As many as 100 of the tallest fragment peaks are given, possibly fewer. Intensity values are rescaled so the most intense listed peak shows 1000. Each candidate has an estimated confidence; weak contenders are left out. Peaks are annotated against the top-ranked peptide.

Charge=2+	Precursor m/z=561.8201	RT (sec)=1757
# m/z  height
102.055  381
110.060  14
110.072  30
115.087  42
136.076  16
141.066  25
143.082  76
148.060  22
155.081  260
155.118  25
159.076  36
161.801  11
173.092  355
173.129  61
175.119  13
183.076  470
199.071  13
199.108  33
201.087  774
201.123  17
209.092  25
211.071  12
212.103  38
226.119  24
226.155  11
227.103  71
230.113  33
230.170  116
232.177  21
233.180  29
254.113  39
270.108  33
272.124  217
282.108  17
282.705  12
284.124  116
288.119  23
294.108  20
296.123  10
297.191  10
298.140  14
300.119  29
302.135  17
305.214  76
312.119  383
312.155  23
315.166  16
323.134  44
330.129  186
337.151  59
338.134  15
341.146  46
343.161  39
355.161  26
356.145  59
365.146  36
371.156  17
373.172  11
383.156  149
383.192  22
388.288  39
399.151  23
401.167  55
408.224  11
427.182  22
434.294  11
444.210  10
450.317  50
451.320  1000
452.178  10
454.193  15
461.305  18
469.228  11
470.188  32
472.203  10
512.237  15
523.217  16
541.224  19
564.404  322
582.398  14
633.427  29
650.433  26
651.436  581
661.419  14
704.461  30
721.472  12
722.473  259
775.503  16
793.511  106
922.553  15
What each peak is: 102.055 is a1; 115.087 is int AA-CO; 141.066 is int AS-H2O; 143.082 is int AA; 159.076 is int AS; 173.092 is a2; 173.129 is int SI-CO; 183.076 is b2-H2O; 201.087 is b2; 201.123 is int SI; 212.103 is int AAS-H2O; 230.113 is int AAS; 254.113 is int AEA-H2O; 272.124 is int AEA; 302.135 is a3; 305.214 is cleaved tag; 312.119 is b3-H2O; 330.129 is b3; 343.161 is int AEAA; 373.172 is a4; 383.156 is b4-H2O; 401.167 is b4; 434.294 is y1-NH3; 444.210 is a5; 451.320 is y1; 454.193 is b5-H2O; 472.203 is b5; 541.224 is b6-H2O; 564.404 is y2; 633.427 is y3-H2O; 651.436 is y3; 704.461 is y4-H2O; 722.473 is y4; 775.503 is y5-H2O; 793.511 is y5; 922.553 is y6
Top candidate: EAEAASIK(+304.21) [very strong]
PTMs: a TMTpro tag on K8
Formula: C42[13C]7H84N10[15N]2O17
Precursor mass error: +0.3 ppm
Matched intensity: 78%
Bond coverage: 6 of 7
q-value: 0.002
From protein: Vinculin (VCL, P18206)
Location: 1108-1115
Taxon: Homo sapiens
Observed mass: 1121.626 Da

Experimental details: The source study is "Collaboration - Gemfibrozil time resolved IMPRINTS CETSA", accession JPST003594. organism=Homo sapiens. Time-resolved IMPRINTS-CETSA (thermal shift proteomics) study of PC3 prostate cancer cells treated with 1 mM gemfibrozil, to find proteins whose thermal stability changes over time after treatment. DMSO control and four treatment times (30 min, 2 h, 6 h, 12 h) in three biological replicates were TMT16-multiplexed per heating temperature and fractionated before LC-MS. Sample conditions: strain: PC3; fraction: 18. The digesting enzyme was trypsin. Recorded with HCD fragmentation (instrument: Q Exactive).